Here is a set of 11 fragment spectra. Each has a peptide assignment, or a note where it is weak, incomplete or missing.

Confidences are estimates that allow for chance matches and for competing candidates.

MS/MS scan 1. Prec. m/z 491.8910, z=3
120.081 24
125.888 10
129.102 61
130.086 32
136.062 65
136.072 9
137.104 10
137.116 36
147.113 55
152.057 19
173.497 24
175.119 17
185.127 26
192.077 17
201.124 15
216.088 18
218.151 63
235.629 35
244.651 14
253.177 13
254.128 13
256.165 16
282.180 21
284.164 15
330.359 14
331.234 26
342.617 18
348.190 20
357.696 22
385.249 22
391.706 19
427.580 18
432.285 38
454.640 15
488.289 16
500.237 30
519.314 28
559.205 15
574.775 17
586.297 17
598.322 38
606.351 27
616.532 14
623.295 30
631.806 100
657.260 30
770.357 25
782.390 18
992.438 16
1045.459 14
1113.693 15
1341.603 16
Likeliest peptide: LNRSDS(+79.97)DSSTLAK
Estimated probability: 0.90
Competing matches: LNRS(+79.97)DSDSSTLAK - 0.05
The peaks do not settle the modification site.
Ions assigned (first sequence): 129.10 is y1-H2O, 130.09 is y1-NH3, 147.11 is y1, 201.12 is y2-NH3, 218.15 is y2, 331.23 is y3, 432.29 is y4, 519.31 is y5, 574.78 is y11-H3PO4²⁺, 586.30 is b5, 606.35 is y6, 631.81 is y12-H3PO4²⁺, 770.36 is b7-H3PO4, 992.44 is y10-H3PO4, 1045.46 is b10-H3PO4

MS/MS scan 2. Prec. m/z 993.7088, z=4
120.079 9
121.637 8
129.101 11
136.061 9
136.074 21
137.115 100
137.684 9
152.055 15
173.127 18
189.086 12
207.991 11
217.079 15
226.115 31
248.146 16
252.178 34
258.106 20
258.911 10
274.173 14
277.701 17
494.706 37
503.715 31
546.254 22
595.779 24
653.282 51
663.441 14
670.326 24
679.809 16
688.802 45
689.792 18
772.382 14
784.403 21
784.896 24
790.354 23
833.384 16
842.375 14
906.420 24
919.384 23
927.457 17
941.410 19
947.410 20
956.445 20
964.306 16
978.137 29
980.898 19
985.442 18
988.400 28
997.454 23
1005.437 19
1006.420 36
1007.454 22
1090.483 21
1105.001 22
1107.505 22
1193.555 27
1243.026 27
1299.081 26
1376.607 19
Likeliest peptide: no reliable match

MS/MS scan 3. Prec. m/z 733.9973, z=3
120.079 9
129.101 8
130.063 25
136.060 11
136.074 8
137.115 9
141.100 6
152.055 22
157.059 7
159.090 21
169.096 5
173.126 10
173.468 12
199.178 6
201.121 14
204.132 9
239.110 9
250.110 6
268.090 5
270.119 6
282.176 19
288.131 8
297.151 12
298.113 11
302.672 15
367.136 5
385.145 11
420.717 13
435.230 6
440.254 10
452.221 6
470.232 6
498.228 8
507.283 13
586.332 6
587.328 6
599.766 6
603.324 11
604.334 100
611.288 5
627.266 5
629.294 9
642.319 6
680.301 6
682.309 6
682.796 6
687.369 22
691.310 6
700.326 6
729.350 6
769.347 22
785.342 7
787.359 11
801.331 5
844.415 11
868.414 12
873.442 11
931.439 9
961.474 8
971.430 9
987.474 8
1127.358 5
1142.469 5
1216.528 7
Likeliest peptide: no confident match

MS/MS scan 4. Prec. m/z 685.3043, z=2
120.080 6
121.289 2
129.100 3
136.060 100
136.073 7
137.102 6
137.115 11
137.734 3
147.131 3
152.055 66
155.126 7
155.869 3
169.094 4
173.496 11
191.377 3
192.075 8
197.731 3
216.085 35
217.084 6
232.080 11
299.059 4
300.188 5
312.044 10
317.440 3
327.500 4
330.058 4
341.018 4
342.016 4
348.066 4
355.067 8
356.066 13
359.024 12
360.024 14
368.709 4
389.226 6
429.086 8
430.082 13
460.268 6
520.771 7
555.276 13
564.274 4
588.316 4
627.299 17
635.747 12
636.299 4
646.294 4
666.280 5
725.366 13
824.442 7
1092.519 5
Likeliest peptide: not identified

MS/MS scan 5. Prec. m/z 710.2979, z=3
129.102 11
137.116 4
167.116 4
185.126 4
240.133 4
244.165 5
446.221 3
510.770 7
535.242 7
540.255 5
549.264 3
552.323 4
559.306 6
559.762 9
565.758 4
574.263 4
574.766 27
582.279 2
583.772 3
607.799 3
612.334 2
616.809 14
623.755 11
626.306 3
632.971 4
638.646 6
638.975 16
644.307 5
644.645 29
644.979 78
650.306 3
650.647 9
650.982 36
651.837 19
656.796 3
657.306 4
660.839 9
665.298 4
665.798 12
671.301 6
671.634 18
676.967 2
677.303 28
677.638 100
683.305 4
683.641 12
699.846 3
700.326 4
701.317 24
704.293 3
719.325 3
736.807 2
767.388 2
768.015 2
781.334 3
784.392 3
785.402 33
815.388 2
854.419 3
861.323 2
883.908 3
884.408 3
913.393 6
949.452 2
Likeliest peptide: R(+10.01)HC(+57.02)APS(+79.97)PDR(+10.01)S(+79.97)PELSSSR(+10.01)
Estimated probability: 0.99
Ions assigned: 167.12 is y1-H2O, 185.13 is y1, 446.22 is y4, 510.77 is y9-H3PO4²⁺, 535.24 is b4, 540.26 is b9-H3PO4²⁺, 559.31 is y5, 559.76 is y9²⁺, 616.81 is y11-H3PO4²⁺, 623.76 is b10-H3PO4²⁺, 656.80 is y11-H2O²⁺, 657.31 is y11-H2O²⁺ isotope, 665.80 is y11²⁺, 677.64 is prec-H3PO4³⁺, 701.32 is b6-H3PO4, 704.29 is prec-H2O³⁺, 736.81 is b12-H3PO4²⁺, 767.39 is y7-H2O, 785.40 is y7, 854.42 is y8-H3PO4

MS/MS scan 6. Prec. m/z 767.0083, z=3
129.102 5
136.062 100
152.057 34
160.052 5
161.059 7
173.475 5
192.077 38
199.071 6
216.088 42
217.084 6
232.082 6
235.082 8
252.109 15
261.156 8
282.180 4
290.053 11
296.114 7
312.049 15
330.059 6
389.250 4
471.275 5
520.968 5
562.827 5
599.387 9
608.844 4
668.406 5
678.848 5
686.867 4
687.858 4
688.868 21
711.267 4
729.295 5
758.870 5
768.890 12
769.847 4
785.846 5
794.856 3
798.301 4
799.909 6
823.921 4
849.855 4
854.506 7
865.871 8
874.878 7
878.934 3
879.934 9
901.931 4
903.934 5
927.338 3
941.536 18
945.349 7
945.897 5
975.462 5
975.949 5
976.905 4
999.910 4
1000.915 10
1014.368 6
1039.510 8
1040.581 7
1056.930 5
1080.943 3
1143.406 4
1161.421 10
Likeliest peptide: NHSDSSTSESEVSSVS(+79.97)PLKNK
Estimated probability: 0.95
Ions assigned: 129.10 is y1-H2O, 235.08 is b2-NH3, 252.11 is b2, 261.16 is y2, 389.25 is y3, 471.28 is y9-H3PO4²⁺, 599.39 is y5, 668.41 is y6-H3PO4, 711.27 is b7-H2O, 729.30 is b7, 785.85 is y14²⁺, 798.30 is b8-H2O, 854.51 is y8-H3PO4, 879.93 is y16²⁺, 927.34 is b9-H2O, 941.54 is y9-H3PO4, 945.35 is b9, 975.46 is y19-H3PO4²⁺, 975.95 is y19-H3PO4²⁺ isotope, 1014.37 is b10-H2O, 1039.51 is y9, 1040.58 is y10-H3PO4, 1143.41 is b11-H2O, 1161.42 is b11

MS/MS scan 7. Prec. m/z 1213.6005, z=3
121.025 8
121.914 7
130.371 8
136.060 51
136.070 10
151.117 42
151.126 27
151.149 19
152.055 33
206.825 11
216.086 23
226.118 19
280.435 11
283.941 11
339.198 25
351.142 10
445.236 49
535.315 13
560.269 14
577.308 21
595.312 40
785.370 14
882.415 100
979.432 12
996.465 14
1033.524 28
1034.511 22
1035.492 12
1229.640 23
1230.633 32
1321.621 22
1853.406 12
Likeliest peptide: no peptide assigned

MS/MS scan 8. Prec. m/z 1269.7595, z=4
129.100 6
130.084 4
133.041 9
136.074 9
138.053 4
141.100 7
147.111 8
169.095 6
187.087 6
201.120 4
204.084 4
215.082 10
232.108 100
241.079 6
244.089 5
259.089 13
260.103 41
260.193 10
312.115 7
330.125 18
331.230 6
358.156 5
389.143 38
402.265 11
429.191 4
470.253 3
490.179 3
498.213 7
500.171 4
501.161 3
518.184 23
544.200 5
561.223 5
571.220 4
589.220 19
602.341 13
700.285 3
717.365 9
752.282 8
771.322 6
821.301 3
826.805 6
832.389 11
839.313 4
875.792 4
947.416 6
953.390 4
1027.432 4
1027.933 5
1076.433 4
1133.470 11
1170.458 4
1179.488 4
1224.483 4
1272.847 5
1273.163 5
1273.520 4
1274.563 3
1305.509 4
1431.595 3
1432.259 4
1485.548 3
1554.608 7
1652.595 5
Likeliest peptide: none found

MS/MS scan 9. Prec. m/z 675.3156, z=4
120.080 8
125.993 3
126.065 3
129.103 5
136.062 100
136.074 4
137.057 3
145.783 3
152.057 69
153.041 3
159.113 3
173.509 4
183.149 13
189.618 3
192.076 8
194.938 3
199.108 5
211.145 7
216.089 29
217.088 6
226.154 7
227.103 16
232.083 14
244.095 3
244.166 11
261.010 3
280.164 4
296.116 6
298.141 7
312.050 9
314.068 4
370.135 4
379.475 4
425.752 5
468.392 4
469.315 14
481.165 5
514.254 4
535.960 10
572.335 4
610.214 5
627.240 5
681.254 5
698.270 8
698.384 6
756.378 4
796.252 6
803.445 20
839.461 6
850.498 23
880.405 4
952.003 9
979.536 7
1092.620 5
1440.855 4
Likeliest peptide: unknown

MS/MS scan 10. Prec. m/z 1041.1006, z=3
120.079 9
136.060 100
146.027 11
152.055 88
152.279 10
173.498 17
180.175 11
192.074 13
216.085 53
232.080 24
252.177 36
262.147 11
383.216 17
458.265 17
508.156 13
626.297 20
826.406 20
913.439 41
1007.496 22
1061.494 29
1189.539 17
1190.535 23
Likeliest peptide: no peptide assigned

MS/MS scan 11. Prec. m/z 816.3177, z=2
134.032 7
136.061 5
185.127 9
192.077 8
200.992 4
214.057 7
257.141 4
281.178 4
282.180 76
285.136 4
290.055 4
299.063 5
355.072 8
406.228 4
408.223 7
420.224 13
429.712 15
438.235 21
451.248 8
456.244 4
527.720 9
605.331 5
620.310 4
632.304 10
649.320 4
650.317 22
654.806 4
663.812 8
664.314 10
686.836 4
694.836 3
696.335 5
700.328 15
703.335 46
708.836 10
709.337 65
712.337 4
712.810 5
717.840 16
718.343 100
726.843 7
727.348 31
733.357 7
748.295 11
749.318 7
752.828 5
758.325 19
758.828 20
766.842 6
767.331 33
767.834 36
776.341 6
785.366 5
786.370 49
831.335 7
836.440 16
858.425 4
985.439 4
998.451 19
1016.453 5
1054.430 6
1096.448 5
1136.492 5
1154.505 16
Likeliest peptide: HFR(+10.01)HDT(+79.97)PDSS(+79.97)PR(+10.01)
Estimated probability: 0.95
Competing matches: HFR(+10.01)HDT(+79.97)PDS(+79.97)SPR(+10.01) - 0.05
The peaks do not settle the modification site.
Ions assigned (first sequence): 185.13 is y1, 257.14 is a2, 282.18 is y2, 285.14 is b2, 438.24 is y4-H3PO4, 451.25 is b3, 650.32 is y6-H3PO4, 703.34 is b5, 748.30 is y6, 767.33 is prec-H3PO4²⁺, 767.83 is prec-H3PO4²⁺ isotope, 786.37 is b6-H3PO4, 831.34 is y7-H3PO4, 998.45 is b8-H3PO4, 1096.45 is b8

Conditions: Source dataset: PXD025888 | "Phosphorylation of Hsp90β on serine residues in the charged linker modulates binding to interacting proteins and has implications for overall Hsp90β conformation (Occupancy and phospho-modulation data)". The sample under study is from Homo sapiens. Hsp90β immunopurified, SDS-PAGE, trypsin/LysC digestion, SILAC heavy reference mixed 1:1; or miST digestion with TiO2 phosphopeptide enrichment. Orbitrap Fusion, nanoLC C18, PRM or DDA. Tandem mass spectra were obtained on Orbitrap Fusion.